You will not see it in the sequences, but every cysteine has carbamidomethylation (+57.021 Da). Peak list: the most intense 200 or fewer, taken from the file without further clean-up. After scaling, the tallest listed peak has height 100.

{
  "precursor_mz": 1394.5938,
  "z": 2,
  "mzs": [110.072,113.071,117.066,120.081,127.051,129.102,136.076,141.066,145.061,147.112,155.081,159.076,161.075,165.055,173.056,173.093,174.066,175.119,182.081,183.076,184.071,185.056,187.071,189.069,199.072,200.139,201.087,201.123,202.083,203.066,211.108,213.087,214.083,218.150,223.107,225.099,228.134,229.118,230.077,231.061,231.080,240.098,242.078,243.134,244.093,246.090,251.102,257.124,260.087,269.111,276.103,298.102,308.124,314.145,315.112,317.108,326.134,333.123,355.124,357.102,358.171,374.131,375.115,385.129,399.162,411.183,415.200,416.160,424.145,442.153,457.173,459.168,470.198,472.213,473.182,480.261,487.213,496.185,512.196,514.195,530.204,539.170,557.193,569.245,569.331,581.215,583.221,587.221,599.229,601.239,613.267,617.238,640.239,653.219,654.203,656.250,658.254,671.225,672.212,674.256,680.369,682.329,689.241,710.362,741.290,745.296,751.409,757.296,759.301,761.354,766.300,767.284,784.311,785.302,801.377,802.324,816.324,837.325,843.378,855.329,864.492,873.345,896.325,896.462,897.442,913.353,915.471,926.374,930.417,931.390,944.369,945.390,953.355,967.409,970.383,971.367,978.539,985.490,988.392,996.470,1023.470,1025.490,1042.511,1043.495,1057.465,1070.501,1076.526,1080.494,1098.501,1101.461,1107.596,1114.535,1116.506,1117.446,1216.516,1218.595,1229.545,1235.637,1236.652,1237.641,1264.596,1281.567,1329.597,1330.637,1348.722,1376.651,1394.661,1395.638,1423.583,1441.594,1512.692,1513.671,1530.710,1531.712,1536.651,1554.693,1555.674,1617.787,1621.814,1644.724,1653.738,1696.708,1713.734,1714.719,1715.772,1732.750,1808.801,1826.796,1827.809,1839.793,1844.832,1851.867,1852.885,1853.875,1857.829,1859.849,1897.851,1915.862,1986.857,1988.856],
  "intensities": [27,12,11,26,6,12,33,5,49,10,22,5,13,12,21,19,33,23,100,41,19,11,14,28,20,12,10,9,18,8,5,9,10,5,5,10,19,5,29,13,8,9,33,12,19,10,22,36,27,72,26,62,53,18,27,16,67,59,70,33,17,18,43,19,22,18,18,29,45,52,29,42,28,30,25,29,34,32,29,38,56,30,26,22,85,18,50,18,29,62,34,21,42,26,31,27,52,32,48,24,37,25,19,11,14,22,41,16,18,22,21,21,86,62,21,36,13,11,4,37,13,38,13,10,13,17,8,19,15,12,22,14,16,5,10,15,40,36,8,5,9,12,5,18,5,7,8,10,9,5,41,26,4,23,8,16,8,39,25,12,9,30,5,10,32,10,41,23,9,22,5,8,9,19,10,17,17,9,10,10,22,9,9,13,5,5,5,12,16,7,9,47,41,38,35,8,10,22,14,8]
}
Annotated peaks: 182.081 y1+ | 269.111 y2+ | 326.134 y3+ | 457.173 y4+ | 514.195 y5+ | 601.239 y6+ | 658.254 y7+ | 759.301 y8+ | 816.324 y9+ | 873.345 y10+ | 944.369 y11+ | 1057.465 y12+ | 1281.567 y14+ | 1441.594 y15+ | 1554.693 y16+ | 1653.738 y17+ | 1857.829 y19+ | 1986.857 y20+ | 201.087 b2+ | 689.241 b7+ | 802.324 b8+ | 988.392 b10+ | 1644.724 b15+ | 1844.832 b17+ | 1915.862 b18+ | 251.102 y2-H2O+ | 308.124 y3-H2O+ | 496.185 y5-H2O+ | 583.221 y6-H2O+ | 640.239 y7-H2O+ | 741.290 y8-H2O+ | 855.329 y10-H2O+ | 926.374 y11-H2O+ | 1423.583 y15-H2O+ | 1536.651 y16-H2O+ | 1839.793 y19-H2O+ | 1098.501 y22-H2O++ | 183.076 b2-H2O+ | 298.102 b3-H2O+ | 355.124 b4-H2O+ | 442.153 b5-H2O+ | 557.193 b6-H2O+ | 671.225 b7-H2O+ | 672.212 b7-NH3+ | 784.311 b8-H2O+ | 785.302 b8-NH3+ | 913.353 b9-H2O+ | 970.383 b10-H2O+ | 971.367 b10-NH3+ | 1117.446 b11-H2O+ | 1216.516 b12-H2O+ | 1329.597 b13-H2O+ | 1713.734 b16-H2O+ | 1714.719 b16-NH3+ | 1826.796 b17-H2O+ | 1827.809 b17-NH3+ | 1897.851 b18-H2O+ | 173.093 a2+ | 117.066 internal GS-CO | 127.051 internal GS-H2O | 141.066 internal GT-H2O | 145.061 internal GS | 159.076 internal GT | 161.075 internal GM-CO | 173.056 internal DG | 184.071 internal GSG-H2O | 185.056 internal SD-H2O | 187.071 internal AD | 189.069 internal GM | 200.139 internal NL-CO | 201.123 internal SI | 202.083 internal GSG | 203.066 internal SD | 225.099 internal HS | 228.134 internal NL | 230.077 internal DN | 242.078 internal DGS-H2O | 243.134 internal LE | 244.093 internal ADG | 246.090 internal GMG | 260.087 internal DGS | 276.103 internal SGM | 317.108 internal SDN | 333.123 internal GSGM | 374.131 internal GSDN | 375.115 internal DGSD | 385.129 internal CHS | 411.183 internal LCH | 110.072 immonium H | 120.081 immonium F | 136.076 immonium Y | 231.080 internal DN 13C
Proposed peptide: EADGSDNLEGFVLCHSIAGGTGSGMGSY - 99%
Formula: C115H174N32O45S2 | Monoisotopic mass: 2787.1752 Da | Precursor mass error: -0.8 ppm | Explained intensity: 53% | Bond coverage: 22 of 27 | Neutral mass: 2787.173 Da | Residues whose order the peaks leave open: E1-A2, D3-N7

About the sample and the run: Organisms in this study: Spodoptera frugiperda and Trichoplusia ni. Sample details: strain: Sf21; material: cells; extract: tryptic peptides, high pH reversed-phase prefractionated; method: MaxQuant Andromeda peak list, HCD FTMS. The proteins were cleaved with trypsin. The peak lists were processed by MaxQuant, which moves fragments of known charge to their 1+ m/z.